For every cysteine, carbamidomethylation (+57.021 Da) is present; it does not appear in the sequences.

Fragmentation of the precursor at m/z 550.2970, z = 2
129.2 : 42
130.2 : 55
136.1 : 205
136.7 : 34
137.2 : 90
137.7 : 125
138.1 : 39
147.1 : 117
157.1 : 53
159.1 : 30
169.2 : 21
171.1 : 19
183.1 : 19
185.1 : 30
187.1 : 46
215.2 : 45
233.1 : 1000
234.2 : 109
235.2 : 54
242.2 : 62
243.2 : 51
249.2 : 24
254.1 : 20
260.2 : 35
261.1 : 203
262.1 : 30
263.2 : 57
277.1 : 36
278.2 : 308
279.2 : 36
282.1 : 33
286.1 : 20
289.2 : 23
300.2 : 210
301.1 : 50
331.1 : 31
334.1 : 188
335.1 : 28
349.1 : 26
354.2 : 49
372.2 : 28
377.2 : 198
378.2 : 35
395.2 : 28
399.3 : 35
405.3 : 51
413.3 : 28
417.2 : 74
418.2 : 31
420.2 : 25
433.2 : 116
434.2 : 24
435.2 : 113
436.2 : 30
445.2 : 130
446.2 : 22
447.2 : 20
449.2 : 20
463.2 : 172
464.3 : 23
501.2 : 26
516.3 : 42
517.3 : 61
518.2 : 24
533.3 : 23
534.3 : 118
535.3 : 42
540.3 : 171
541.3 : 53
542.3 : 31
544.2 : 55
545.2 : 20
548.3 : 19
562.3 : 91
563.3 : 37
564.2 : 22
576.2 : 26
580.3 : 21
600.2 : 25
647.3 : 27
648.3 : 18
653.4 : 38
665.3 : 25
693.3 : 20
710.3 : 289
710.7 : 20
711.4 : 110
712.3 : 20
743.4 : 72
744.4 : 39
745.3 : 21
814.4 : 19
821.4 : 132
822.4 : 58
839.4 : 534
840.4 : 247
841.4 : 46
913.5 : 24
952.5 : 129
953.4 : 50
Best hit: FLEGLYVMK [99%]
Elemental formula: C53H82N10O13S
Calculated monoisotopic mass: 1098.5784 Da
Mass error: +1.0 ppm
Share of listed intensity explained: 48%
Bonds covered: 8 of 8
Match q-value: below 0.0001
Organism: Trichodesmium erythraeum
Neutral mass: 1098.579 Da
Identified fragments:
147.1	y1
278.2	y2
377.2	y3
540.3	y4
653.4	y5
710.3	y6
839.4	y7
952.5	y8
261.1	b2
447.2	b4
260.2	y2-18
821.4	y7-18
372.2	b3-18
233.1	a2
136.1	imm Y
378.2	y3 iso1
840.4	y7 iso1

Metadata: The sample originates from Trichodesmium erythraeum IMS101. The sample: strain: IMS101. The protein sample was treated with trypsin for digestion. Measured on Orbitrap Fusion. Fragments were measured at unit resolution, so match them within 0.5 m/z.